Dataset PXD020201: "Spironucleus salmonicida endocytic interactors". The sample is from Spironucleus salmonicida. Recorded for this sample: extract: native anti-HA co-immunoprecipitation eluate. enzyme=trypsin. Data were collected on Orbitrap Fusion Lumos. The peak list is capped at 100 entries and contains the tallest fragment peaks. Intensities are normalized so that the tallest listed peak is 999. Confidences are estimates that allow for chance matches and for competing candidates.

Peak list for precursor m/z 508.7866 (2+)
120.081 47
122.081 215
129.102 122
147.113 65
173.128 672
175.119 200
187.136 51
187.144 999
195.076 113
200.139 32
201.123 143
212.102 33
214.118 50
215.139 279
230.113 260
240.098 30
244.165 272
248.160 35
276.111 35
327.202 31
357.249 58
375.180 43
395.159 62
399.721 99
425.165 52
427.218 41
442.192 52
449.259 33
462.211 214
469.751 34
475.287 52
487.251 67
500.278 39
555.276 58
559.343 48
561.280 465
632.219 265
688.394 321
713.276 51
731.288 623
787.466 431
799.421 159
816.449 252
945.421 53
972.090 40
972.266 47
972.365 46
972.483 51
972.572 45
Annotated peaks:
147.113	y1+
244.165	y2+
357.249	y3+
559.343	y5+
816.449	y7+
201.123	b2+
129.102	y1-H2O+
799.421	y7-NH3+
399.721	y7-H2O++
173.128	a2+
Ranking:
1. SIQETTLPK [secure]
Modified residues: none | Monoisotopic mass: 1015.5550 Da | Explained intensity: 25% | Source protein: RNA binding protein (SS50377_15718, V6LJ84) | Species: Spironucleus salmonicida